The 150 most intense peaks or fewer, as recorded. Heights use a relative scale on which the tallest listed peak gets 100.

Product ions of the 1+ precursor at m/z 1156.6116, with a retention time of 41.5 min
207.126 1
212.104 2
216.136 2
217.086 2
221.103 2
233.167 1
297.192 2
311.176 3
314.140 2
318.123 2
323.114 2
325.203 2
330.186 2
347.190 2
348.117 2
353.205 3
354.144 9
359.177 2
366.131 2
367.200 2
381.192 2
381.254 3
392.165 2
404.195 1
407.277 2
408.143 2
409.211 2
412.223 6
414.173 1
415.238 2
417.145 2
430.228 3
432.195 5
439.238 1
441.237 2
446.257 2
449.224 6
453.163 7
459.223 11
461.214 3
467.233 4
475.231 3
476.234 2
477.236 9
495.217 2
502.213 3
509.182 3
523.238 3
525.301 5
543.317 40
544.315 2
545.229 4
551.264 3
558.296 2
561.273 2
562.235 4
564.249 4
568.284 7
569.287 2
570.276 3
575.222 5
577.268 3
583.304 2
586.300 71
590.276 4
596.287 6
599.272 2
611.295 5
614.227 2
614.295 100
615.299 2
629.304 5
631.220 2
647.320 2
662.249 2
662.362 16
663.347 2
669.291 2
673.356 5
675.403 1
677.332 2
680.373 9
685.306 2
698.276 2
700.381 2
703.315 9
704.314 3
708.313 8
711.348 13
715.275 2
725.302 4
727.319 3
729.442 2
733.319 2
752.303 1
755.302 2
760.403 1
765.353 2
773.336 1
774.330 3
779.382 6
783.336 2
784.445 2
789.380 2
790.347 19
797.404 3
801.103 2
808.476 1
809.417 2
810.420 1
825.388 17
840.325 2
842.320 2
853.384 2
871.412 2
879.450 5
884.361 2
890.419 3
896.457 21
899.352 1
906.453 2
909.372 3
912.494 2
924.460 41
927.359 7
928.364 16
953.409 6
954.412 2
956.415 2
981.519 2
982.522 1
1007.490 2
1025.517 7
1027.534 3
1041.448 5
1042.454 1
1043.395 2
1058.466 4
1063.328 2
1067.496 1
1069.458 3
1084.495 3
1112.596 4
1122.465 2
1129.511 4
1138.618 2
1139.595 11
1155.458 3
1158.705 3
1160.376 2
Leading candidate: FLSEHPNVTL, high, 99%
Calculated monoisotopic mass: 1155.5924 Da | Error: +10.3 ppm | Share of listed intensity explained: 52% | Bond coverage: 8 of 9 | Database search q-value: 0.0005 | Observed mass: 1155.604 Da
Labelled peaks: 212.104 [int PN] | 217.086 [int SE] | 233.167 [a2] | 311.176 [int PNV] | 354.144 [int SEH] | 412.223 [int PNVT] | 446.257 [y4] | 467.233 [int LSEH] | 477.236 [b4] | 525.301 [y5-H2O] | 543.317 [y5] | 544.315 [y5 M+1] | 586.300 [a5] | 596.287 [b5-H2O] | 614.295 [b5] | 615.299 [b5 M+1] | 662.362 [y6-H2O] | 663.347 [y6-NH3] | 680.373 [y6] | 711.348 [b6] | 797.404 [a7] | 809.417 [y7] | 810.420 [y7 M+1] | 825.388 [b7] | 896.457 [y8] | 906.453 [b8-H2O] | 924.460 [b8] | 1007.490 [b9-H2O] | 1025.517 [b9]

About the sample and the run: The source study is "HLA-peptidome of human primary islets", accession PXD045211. Taxon: Homo sapiens. Recorded for this sample: material: pancreatic islets; clinical group: non-diabetic donor; treatment: none (untreated); extract: HLA class I-bound peptides (W6/32 immunoprecipitation). Protease digestion: not performed. Acquisition instrument: timsTOF SCP.